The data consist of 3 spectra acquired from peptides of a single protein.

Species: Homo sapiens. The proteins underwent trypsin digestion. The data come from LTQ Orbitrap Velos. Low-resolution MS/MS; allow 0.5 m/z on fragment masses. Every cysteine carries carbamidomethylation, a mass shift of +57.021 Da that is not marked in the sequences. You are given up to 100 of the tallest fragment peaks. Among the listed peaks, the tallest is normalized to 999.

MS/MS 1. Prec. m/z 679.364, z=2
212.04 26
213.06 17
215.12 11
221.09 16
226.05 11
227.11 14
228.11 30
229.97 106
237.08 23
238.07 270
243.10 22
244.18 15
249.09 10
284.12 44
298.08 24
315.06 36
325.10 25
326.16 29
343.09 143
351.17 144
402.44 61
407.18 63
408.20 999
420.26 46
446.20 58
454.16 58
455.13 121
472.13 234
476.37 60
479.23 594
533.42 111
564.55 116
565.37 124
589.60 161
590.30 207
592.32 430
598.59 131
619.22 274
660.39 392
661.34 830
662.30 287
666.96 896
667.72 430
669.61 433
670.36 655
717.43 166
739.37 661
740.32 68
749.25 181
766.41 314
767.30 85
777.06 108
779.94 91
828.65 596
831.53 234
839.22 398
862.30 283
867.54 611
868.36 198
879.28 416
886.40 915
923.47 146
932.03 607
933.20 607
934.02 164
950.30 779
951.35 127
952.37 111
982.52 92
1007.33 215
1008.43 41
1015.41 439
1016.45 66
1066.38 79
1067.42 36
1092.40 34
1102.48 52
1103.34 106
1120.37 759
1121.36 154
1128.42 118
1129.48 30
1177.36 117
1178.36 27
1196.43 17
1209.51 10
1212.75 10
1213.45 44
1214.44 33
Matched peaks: 212.04 is b2-H2O; 221.09 is y2-NH3; 229.97 is b2; 238.07 is y2; 315.06 is a3; 325.10 is b3-H2O; 326.16 is b3-NH3; 343.09 is b3; 351.17 is y3; 408.20 is y4; 454.16 is b4-H2O; 455.13 is b4-NH3; 472.13 is b4; 479.23 is y5; 592.32 is y6; 619.22 is b5; 670.36 is parent-H2O++; 739.37 is y7; 740.32 is y7 iso1; 749.25 is b6-NH3; 862.30 is b7-NH3; 879.28 is b7; 886.40 is y8; 950.30 is b8; 951.35 is b8 iso1; 1007.33 is b9; 1008.43 is b9 iso1; 1015.41 is y9; 1016.45 is y9 iso1; 1092.40 is a10; 1102.48 is b10-H2O; 1120.37 is b10; 1121.36 is b10 iso1; 1177.36 is b11; 1178.36 is b11 iso1
Call: DNLEFFLAGIGR[Label:13C(6)]
Confidence: very high, 99%
Runners-up: none

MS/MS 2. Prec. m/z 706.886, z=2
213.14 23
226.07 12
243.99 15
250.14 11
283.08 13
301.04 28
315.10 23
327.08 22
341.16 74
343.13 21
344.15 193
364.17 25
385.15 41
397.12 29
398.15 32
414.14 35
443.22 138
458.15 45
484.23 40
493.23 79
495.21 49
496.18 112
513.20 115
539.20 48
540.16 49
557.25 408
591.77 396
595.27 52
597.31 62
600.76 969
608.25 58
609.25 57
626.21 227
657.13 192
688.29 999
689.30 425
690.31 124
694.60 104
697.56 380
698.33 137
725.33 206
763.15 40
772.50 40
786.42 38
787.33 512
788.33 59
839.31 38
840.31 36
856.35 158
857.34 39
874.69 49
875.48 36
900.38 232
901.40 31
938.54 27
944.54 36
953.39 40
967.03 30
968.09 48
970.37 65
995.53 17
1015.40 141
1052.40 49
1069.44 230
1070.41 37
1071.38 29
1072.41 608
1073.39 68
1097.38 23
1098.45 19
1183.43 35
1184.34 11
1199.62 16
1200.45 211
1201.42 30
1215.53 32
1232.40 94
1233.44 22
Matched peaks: 213.14 is b2; 327.08 is y2-NH3; 341.16 is b3; 344.15 is y2; 398.15 is b4; 443.22 is y3; 495.21 is b5-H2O; 496.18 is b5-NH3; 513.20 is b5; 539.20 is y4-H2O; 540.16 is y4-NH3; 557.25 is y4; 591.77 is y10-H2O++; 600.76 is y10++; 608.25 is b6-H2O; 626.21 is b6; 657.13 is y11++; 688.29 is y5; 689.30 is y5 iso1; 697.56 is parent-H2O++; 725.33 is b7; 787.33 is y6; 788.33 is y6 iso1; 839.31 is b8-NH3; 856.35 is b8; 857.34 is b8 iso1; 900.38 is y7; 901.40 is y7 iso1; 953.39 is b9-NH3; 970.37 is b9; 1015.40 is y8; 1052.40 is b10-NH3; 1069.44 is b10; 1070.41 is b10 iso1; 1072.41 is y9; 1073.39 is y9 iso1; 1183.43 is y10-NH3; 1184.34 is y10-NH3 iso1; 1200.45 is y10; 1201.42 is y10 iso1; 1215.53 is b11-NH3; 1232.40 is b11; 1233.44 is b11 iso1
Call: VLQGDLVMNVYR[Label:13C(6)]
Confidence: very high, 99%
Runners-up: none

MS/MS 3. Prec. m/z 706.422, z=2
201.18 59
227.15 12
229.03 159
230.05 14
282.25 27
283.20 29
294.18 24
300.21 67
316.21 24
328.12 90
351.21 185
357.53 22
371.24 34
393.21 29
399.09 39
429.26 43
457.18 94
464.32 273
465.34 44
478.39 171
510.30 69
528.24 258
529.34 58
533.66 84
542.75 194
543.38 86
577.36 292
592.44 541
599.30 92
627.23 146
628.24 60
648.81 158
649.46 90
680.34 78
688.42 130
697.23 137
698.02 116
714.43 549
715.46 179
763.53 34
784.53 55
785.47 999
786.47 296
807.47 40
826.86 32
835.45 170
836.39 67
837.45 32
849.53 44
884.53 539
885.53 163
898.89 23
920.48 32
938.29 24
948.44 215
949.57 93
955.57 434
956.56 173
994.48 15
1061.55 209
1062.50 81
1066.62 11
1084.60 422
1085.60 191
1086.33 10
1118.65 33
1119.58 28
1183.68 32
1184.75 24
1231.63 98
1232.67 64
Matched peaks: 201.18 is a2; 229.03 is b2; 294.18 is y2; 300.21 is a3; 328.12 is b3; 351.21 is y3; 393.21 is y7++; 429.26 is a4; 457.18 is b4; 464.32 is y4; 465.34 is y4 iso1; 478.39 is y9++; 510.30 is b5-H2O; 528.24 is b5; 529.34 is b5 iso1; 542.75 is y10++; 577.36 is y5; 592.44 is y11++; 599.30 is a6; 627.23 is b6; 628.24 is b6 iso1; 648.81 is y12++; 680.34 is b7-H2O; 697.23 is parent-H2O++; 714.43 is y6; 715.46 is y6 iso1; 785.47 is y7; 786.47 is y7 iso1; 807.47 is a8; 835.45 is b8; 836.39 is b8 iso1; 884.53 is y8; 885.53 is y8 iso1; 920.48 is a9; 948.44 is b9; 949.57 is b9 iso1; 955.57 is y9; 956.56 is y9 iso1; 1061.55 is b10; 1062.50 is b10 iso1; 1066.62 is y10-H2O; 1084.60 is y10; 1085.60 is y10 iso1; 1118.65 is b11; 1119.58 is b11 iso1; 1183.68 is y11; 1184.75 is y11 iso1; 1231.63 is b12; 1232.67 is b12 iso1
Call: DLVEAVAHILGIR[Label:13C(6)]
Confidence: very high, 99%
Runners-up: none

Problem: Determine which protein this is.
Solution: Fatty acid synthase (FASN, P49327).